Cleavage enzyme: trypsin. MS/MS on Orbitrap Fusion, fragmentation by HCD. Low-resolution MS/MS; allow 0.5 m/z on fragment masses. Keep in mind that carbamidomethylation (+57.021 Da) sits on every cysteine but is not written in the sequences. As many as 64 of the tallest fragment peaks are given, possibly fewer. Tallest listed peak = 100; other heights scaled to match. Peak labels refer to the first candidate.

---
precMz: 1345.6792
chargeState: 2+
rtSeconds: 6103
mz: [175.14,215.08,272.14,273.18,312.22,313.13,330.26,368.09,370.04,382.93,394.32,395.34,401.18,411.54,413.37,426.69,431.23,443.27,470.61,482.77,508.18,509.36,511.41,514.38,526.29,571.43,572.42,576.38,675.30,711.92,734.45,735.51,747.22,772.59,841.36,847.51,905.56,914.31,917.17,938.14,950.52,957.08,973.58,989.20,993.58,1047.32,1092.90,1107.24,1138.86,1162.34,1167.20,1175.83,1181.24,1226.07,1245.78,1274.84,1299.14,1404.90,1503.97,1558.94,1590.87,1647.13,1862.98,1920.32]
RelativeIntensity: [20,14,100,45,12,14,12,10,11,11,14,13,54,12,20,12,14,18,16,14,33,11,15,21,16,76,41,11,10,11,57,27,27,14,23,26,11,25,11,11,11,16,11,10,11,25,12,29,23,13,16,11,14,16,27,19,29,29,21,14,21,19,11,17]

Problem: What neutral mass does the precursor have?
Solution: 2689.344 Da, where the mass equals 2 times (m/z − 1.00728).

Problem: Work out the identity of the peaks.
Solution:
  175.14 y(1)
  272.14 y(2)
  401.18 y(3)
  443.27 b(4)
  514.38 y(4)
  526.29 b(5)-H2O
  571.43 y(5)
  734.45 y(6)
  735.51 y(6) M+1
  772.59 b(7)
  847.51 y(7)
  973.58 b(10)
  1274.84 y(11)
  1647.13 y(15)

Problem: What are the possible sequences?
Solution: LDITTLDGGSAGSVELNEAIYGLEPR [good]

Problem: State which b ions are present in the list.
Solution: b4, b7 and b10.

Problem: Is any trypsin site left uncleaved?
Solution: Missed sites: 0.

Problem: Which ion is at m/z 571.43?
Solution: m/z 571.43 corresponds to y(5), i.e. the last 5 residues (GLEPR), charge 1+.